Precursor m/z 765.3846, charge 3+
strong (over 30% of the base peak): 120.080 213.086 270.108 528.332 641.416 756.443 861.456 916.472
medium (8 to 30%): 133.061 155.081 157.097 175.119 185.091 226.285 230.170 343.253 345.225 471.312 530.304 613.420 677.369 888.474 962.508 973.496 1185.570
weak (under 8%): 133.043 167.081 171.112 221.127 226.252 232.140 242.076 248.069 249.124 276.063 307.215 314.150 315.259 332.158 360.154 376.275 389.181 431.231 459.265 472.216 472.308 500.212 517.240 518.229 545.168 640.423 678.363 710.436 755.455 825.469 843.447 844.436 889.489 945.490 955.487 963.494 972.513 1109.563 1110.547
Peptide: (tmt)-LQGIN(deam)C(cam)GPDFTPSFANLGR (99%)
Monoisotopic mass: 2293.1364 Da
Mass error: -1.9 ppm
Share of listed intensity explained: 86%
Source protein: Eukaryotic translation initiation factor 4 gamma 1 (EIF4G1, Q04637)
Protein positions: 657-675
Organism: Homo sapiens
Order not shown by the fragments: P8-D9, P12-S13
Fragment matches:
- 120.08: immonium F
- 133.04: immonium C(cam)
- 155.08: internal GP
- 157.10: internal PS-CO
- 167.08: internal PS-H2O
- 171.11: internal GI
- 175.12: y1
- 185.09: internal PS
- 213.09: internal PD
- 221.13: internal FT-CO
- 230.17: cleaved tag
- 232.14: y2
- 248.07: internal N(deam)C(cam)-CO
- 249.12: internal FT
- 270.11: internal GPD
- 276.06: internal N(deam)C(cam)
- 314.15: internal PSF-H2O
- 315.26: a1
- 332.16: internal PSF
- 343.25: b1
- 345.23: y3
- 360.15: internal PDF
- 431.23: y8++
- 459.27: y4
- 471.31: b2
- 517.24: internal PSFAN
- 528.33: b3
- 530.30: y5
- 613.42: a4
- 641.42: b4
- 677.37: y6
- 756.44: b5
- 843.45: y8-H2O
- 844.44: y8-NH3
- 861.46: y8
- 888.47: a6
- 916.47: b6
- 955.49: b7-H2O
- 962.51: y9
- 973.50: b7
- 1109.56: y10
- 1185.57: b9

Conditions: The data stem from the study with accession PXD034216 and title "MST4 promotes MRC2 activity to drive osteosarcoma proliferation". The origin of the sample is Homo sapiens. Sample details: strain: SaOS-2; material: osteosarcoma cells; tmt mix: MST4 overexpression and empty vector control, three replicates each. Proteins were proteolysed with trypsin. Acquisition: HCD on Orbitrap Fusion.